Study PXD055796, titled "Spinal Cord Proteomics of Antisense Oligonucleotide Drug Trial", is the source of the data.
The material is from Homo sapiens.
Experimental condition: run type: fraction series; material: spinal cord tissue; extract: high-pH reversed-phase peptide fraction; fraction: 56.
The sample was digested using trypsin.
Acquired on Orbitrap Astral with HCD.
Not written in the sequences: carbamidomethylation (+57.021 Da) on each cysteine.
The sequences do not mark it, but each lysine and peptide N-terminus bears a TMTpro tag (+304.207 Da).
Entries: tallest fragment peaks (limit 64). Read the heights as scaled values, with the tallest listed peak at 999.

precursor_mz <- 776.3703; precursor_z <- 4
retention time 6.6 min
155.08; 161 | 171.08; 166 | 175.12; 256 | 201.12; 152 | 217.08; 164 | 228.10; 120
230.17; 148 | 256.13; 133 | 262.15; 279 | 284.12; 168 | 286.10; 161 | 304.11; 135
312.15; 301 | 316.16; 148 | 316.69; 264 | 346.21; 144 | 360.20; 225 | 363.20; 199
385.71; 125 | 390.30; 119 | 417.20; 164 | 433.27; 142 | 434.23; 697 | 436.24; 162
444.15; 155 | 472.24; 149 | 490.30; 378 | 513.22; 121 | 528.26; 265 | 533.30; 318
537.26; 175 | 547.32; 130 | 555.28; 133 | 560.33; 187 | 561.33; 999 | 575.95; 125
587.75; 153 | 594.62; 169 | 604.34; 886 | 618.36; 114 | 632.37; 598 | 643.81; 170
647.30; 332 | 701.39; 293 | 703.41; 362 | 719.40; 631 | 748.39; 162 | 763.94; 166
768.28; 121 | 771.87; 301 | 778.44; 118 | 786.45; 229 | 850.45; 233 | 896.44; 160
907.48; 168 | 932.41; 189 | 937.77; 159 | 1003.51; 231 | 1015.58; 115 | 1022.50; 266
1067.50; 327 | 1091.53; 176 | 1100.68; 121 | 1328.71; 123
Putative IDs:
1. GAGAASSTDSLDTLSNGPEGCM[Oxidation]VAVATSR, probability 0.99
Calculated monoisotopic mass: 3101.4566 Da | Matched intensity: 64% | Backbone bonds with an ion: 17 of 28 | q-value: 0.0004 | Organism: Homo sapiens | Precursor neutral mass: 3101.452 Da
Fragment assignments:
155.08; 161 internal GP | 171.08; 166 ? | 175.12; 256 y1 | 201.12; 152 internal SL | 217.08; 164 internal TD | 228.10; 120 ?
230.17; 148 ? | 256.13; 133 ? | 262.15; 279 y2 | 284.12; 168 internal GPE | 286.10; 161 internal STD-H2O | 304.11; 135 internal STD
312.15; 301 ? | 316.16; 148 ? | 316.69; 264 ? | 346.21; 144 ? | 360.20; 225 ? | 363.20; 199 y3
385.71; 125 ? | 390.30; 119 ? | 417.20; 164 internal TDSL | 433.27; 142 b2 | 434.23; 697 y4 | 436.24; 162 ?
444.15; 155 internal PEGC | 472.24; 149 ? | 490.30; 378 b3 | 513.22; 121 ? | 528.26; 265 ? | 533.30; 318 y5
537.26; 175 ? | 547.32; 130 ? | 555.28; 133 ? | 560.33; 187 ? | 561.33; 999 b4 | 575.95; 125 ?
587.75; 153 ? | 594.62; 169 ? | 604.34; 886 y6 | 618.36; 114 ? | 632.37; 598 b5 | 643.81; 170 ?
647.30; 332 y12^2+ | 701.39; 293 b6-H2O | 703.41; 362 y7 | 719.40; 631 b6 | 748.39; 162 ? | 763.94; 166 ?
768.28; 121 ? | 771.87; 301 precursor-H2O^4+ | 778.44; 118 ? | 786.45; 229 y8-CH4SO | 850.45; 233 y8 | 896.44; 160 ?
907.48; 168 b8 | 932.41; 189 y18-NH3^2+ | 937.77; 159 ? | 1003.51; 231 ? | 1015.58; 115 ? | 1022.50; 266 b9
1067.50; 327 y10 | 1091.53; 176 b10-H2O | 1100.68; 121 ? | 1328.71; 123 ?